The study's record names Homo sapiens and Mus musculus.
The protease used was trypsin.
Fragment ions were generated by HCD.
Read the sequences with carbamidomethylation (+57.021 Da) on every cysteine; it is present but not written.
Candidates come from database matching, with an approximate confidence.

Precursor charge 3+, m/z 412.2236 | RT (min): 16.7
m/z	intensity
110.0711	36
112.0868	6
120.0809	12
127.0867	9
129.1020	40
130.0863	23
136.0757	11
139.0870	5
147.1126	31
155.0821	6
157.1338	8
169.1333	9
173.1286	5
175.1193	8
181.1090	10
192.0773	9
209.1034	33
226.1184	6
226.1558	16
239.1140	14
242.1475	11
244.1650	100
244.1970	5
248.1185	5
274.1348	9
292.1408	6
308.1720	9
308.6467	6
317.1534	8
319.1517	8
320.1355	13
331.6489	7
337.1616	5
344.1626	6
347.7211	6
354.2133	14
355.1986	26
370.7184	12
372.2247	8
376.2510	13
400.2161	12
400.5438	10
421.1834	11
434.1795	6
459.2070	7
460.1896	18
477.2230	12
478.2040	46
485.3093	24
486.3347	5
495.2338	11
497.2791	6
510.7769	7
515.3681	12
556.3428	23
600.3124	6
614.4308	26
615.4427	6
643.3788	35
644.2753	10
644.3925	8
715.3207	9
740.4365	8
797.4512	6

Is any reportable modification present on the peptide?
No modifications to list.

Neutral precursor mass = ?
1233.649 Da, calculated as (m/z − 1.00728) × 3.

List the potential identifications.
1. QAHTGPSALQPK [99%]

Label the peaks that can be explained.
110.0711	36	immonium H
112.0868	6	none
120.0809	12	none
127.0867	9	int(GP-28)
129.1020	40	y1-18
130.0863	23	y1-17
136.0757	11	none
139.0870	5	none
147.1126	31	y1
155.0821	6	int(GP)
157.1338	8	none
169.1333	9	none
173.1286	5	none
175.1193	8	none
181.1090	10	int(AH-28)
192.0773	9	none
209.1034	33	int(AH)
226.1184	6	int(QP)
226.1558	16	y2-18
239.1140	14	b5-18(2+)
242.1475	11	int(LQ)
244.1650	100	y2
244.1970	5	none
248.1185	5	b5(2+)
274.1348	9	none
292.1408	6	none
308.1720	9	none
308.6467	6	none
317.1534	8	none
319.1517	8	b3-18
320.1355	13	b3-17
331.6489	7	b7-17(2+)
337.1616	5	b3
344.1626	6	none
347.7211	6	none
354.2133	14	y3-18
355.1986	26	y3-17
370.7184	12	y7(2+)
372.2247	8	y3
376.2510	13	none
400.2161	12	int(SALQ)
400.5438	10	none
421.1834	11	b4-17
434.1795	6	none
459.2070	7	none
460.1896	18	none
477.2230	12	b5-18
478.2040	46	b5-17
485.3093	24	y4
486.3347	5	none
495.2338	11	b5
497.2791	6	none
510.7769	7	none
515.3681	12	none
556.3428	23	y5
600.3124	6	none
614.4308	26	none
615.4427	6	none
643.3788	35	y6
644.2753	10	none
644.3925	8	none
715.3207	9	none
740.4365	8	y7
797.4512	6	y8